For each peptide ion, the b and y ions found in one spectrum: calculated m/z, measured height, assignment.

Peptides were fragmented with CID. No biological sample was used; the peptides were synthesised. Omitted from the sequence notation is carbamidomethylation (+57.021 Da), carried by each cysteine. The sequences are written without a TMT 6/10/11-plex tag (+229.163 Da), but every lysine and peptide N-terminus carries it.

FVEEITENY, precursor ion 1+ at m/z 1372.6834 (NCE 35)
    m/z 734.392: 100 [b4]
    m/z 847.476: 93 [b5]
    m/z 1191.609: 91 [b8]
    m/z 1077.567: 88 [b7]
    m/z 948.524: 47 [b6]
    m/z 605.350: 36 [b3]
    m/z 476.307: 14 [b2]

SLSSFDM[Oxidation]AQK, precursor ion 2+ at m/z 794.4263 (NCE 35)
    m/z 866.446: 100 [b6]
    m/z 722.407: 52 [y4]
    m/z 376.276: 19 [y1]
    m/z 751.419: 14 [b5]
    m/z 430.286: 13 [b2]
    m/z 517.318: 13 [b3]
    m/z 504.334: 12 [y2]
    m/z 575.371: 12 [y3]
    m/z 1158.566: 12 [y8]
    m/z 604.350: 11 [b4]
    m/z 1071.534: 11 [y7]
    m/z 1212.577: 11 [b9]
    m/z 837.434: 10 [y5]
    m/z 317.202: 9 [b1]
    m/z 1084.518: 7 [b8]
    m/z 984.502: 6 [y6]
    m/z 1271.650: 5 [y9]
    m/z 1013.481: 4 [b7]
    m/z 636.329: 1 [y9^2+]

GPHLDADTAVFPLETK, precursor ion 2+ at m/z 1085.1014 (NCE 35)
    m/z 816.503: 100 [y5]
    m/z 749.414: 88 [b5]
    m/z 935.478: 78 [b7]
    m/z 963.571: 69 [y6]
    m/z 1234.724: 57 [y9]
    m/z 1353.700: 57 [b11]
    m/z 1206.632: 51 [b10]
    m/z 1420.788: 40 [y11]
    m/z 1062.640: 35 [y7]
    m/z 477.323: 30 [y2]
    m/z 606.366: 22 [y3]
    m/z 1107.563: 21 [b9]
    m/z 1535.815: 18 [y12]
    m/z 521.303: 17 [b3]
    m/z 634.387: 17 [b4]
    m/z 1036.526: 13 [b8]
    m/z 897.467: 12 [b15^2+]
    m/z 1133.677: 12 [y8]
    m/z 376.276: 10 [y1]
    m/z 1349.751: 10 [y10]
    m/z 820.451: 9 [b6]
    m/z 1692.879: 9 [b14]
    m/z 942.009: 7 [y15^2+]
    m/z 1648.900: 7 [y13]
    m/z 1563.837: 6 [b13]
    m/z 677.354: 4 [b11^2+]
    m/z 1793.927: 4 [b15]
    m/z 603.819: 3 [b10^2+]
    m/z 719.450: 3 [y4]
    m/z 554.285: 2 [b9^2+]
    m/z 824.953: 2 [y13^2+]
    m/z 1883.011: 2 [y15]
    m/z 518.767: 1 [b8^2+]

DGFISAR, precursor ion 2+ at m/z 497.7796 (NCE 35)
    m/z 650.362: 100 [y6]
    m/z 662.371: 77 [b4]
    m/z 345.197: 64 [b1]
    m/z 749.403: 64 [b5]
    m/z 549.287: 63 [b3]
    m/z 820.440: 45 [b6]
    m/z 175.119: 38 [y1]
    m/z 402.219: 8 [b2]
    m/z 446.272: 8 [y4]
    m/z 246.156: 7 [y2]
    m/z 593.341: 6 [y5]
    m/z 333.188: 5 [y3]

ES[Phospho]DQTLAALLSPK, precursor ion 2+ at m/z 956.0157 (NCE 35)
    m/z 473.328: 100 [y2]
    m/z 560.361: 58 [y3]
    m/z 928.603: 52 [y7]
    m/z 857.566: 43 [y6]
    m/z 673.445: 36 [y4]
    m/z 786.529: 36 [y5]
    m/z 1351.671: 36 [b10]
    m/z 1270.793: 33 [y10]
    m/z 376.276: 31 [y1]
    m/z 1238.587: 28 [b9]
    m/z 641.238: 27 [b3]
    m/z 1054.466: 27 [b7]
    m/z 1125.503: 24 [b8]
    m/z 870.344: 23 [b5]
    m/z 1041.687: 20 [y8]
    m/z 769.297: 16 [b4]
    m/z 1385.820: 15 [y11]
    m/z 1142.735: 11 [y9]
    m/z 1438.703: 7 [b11]
    m/z 359.213: 6 [b1]
    m/z 526.211: 6 [b2]
    m/z 983.428: 5 [b6]
    m/z 429.287: 4 [y6^2+]
    m/z 571.871: 3 [y9^2+]
    m/z 693.414: 3 [y11^2+]
    m/z 776.913: 3 [y12^2+]
    m/z 1535.756: 3 [b12]
    m/z 1552.818: 3 [y12]

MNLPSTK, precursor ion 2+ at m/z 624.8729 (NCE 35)
    m/z 661.408: 100 [y4]
    m/z 588.338: 51 [b3]
    m/z 475.254: 37 [b2]
    m/z 888.535: 25 [y6]
    m/z 774.492: 15 [y5]
    m/z 361.211: 11 [b1]
    m/z 376.276: 9 [y1]
    m/z 477.323: 5 [y2]
    m/z 564.355: 5 [y3]
    m/z 772.422: 5 [b5]
    m/z 873.470: 3 [b6]
    m/z 331.208: 2 [y4^2+]
    m/z 685.390: 2 [b4]

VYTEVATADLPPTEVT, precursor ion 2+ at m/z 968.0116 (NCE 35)
    m/z 643.330: 100 [y6]
    m/z 1292.694: 96 [b10]
    m/z 1064.583: 20 [b8]
    m/z 871.441: 19 [y8]
    m/z 1179.609: 19 [b9]
    m/z 756.414: 17 [y7]
    m/z 993.545: 9 [b7]
    m/z 892.498: 7 [b6]
    m/z 942.478: 7 [y9]
    m/z 821.461: 6 [b5]
    m/z 1043.526: 5 [y10]
    m/z 1114.563: 4 [y11]
    m/z 546.277: 2 [y5]
    m/z 722.392: 2 [b4]
    m/z 1213.631: 1 [y12]

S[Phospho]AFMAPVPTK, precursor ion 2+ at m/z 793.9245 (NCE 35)
    m/z 770.497: 100 [y5]
    m/z 574.376: 89 [y3]
    m/z 746.315: 59 [b4]
    m/z 817.352: 57 [b5]
    m/z 841.534: 44 [y6]
    m/z 1013.473: 37 [b7]
    m/z 972.575: 20 [y7]
    m/z 615.274: 16 [b3]
    m/z 376.276: 15 [y1]
    m/z 1190.681: 15 [y9]
    m/z 1119.643: 12 [y8]
    m/z 397.169: 8 [b1]
    m/z 468.206: 3 [b2]
    m/z 673.445: 3 [y4]
    m/z 477.323: 2 [y2]
    m/z 1211.573: 2 [b9]
    m/z 914.404: 1 [b6]

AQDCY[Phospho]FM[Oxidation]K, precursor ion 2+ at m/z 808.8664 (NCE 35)
    m/z 544.293: 100 [b3]
    m/z 1073.440: 45 [y5]
    m/z 376.276: 17 [y1]
    m/z 429.266: 17 [b2]
    m/z 1188.467: 14 [y6]
    m/z 301.207: 12 [b1]
    m/z 1094.422: 8 [b6]
    m/z 1241.457: 8 [b7]
    m/z 947.353: 6 [b5]
    m/z 704.323: 5 [b4]
    m/z 670.380: 4 [y3]
    m/z 913.409: 4 [y4]
    m/z 523.311: 3 [y2]
    m/z 537.224: 1 [y5^2+]